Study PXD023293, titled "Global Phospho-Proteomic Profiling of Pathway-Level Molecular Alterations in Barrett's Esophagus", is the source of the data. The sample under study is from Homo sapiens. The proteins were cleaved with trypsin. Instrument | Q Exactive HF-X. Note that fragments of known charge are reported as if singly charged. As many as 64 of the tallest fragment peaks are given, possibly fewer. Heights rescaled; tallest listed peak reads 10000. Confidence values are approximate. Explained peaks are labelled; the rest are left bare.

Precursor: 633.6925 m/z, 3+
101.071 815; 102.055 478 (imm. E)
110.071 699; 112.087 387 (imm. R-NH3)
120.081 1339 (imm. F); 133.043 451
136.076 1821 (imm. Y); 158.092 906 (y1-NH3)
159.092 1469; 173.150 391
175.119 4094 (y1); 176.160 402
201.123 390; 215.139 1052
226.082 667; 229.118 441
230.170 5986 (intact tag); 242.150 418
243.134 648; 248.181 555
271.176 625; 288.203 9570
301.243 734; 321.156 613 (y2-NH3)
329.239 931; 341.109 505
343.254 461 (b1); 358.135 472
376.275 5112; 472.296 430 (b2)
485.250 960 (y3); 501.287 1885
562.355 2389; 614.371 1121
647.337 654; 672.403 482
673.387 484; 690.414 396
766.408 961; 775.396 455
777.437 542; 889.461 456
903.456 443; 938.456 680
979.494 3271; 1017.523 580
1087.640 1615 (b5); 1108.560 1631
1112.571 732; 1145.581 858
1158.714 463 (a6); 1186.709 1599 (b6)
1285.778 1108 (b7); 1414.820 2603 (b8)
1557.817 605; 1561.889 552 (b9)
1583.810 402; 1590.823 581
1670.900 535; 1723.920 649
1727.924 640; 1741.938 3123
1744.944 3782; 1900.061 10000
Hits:
1. (+229.16)-LEEK(+229.16)EVVEFYR (confidence 0.99)
Modifications: a TMT 6/10/11-plex tag on the N-terminus and a TMT 6/10/11-plex tag on K4 | Calculated mass: 1898.0555 Da | Matched intensity: 28% | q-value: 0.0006